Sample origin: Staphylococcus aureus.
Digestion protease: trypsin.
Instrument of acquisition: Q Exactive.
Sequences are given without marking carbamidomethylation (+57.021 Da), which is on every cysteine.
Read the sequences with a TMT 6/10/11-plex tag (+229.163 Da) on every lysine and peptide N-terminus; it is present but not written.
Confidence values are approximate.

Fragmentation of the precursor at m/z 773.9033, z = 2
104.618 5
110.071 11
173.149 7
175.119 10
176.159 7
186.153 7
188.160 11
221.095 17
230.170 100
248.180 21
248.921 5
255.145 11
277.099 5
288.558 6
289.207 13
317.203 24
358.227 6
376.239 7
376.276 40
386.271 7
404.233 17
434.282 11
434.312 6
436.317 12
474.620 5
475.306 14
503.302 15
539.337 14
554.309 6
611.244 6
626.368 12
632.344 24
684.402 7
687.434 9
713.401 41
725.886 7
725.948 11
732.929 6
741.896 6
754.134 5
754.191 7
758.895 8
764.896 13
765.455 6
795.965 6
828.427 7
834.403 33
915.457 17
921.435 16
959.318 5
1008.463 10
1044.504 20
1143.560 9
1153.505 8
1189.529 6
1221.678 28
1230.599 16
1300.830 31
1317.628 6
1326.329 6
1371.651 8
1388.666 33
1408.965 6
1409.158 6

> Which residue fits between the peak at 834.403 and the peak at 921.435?
The step is 87.032; serine (S) has residue mass 87.032 and matches it.

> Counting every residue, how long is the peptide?
Number of residues: 10.

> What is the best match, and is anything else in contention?
SSVESDSSYK
Conf.: almost certain, 99%

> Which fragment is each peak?
tag ion 230.170
y4 713.401
y1 376.276
b6 834.403
b1 317.203
b4 632.344
y7 1044.504
b2 404.233
y6 915.457
b7 921.435
y9 1230.599
b3 503.302
a3 475.306
y2 539.337
parent-H2O++ 764.896
a1 289.207
y3 626.368
b8 1008.463
y8 1143.560
b9-H2O 1153.505
a2 376.239
y5 828.427

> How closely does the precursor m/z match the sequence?
-0.5 ppm, based on a calculated m/z of 773.9037.

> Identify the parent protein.
Hyaluronate lyase (NCTC8317_02149, A0AB74Q3T5), residues 402 to 411; it is shared, with other genes numbering 2.

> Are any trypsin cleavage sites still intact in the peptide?
There are none.

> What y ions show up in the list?
y1, y2, y3, y4, y5, y6, y7, y8 and y9.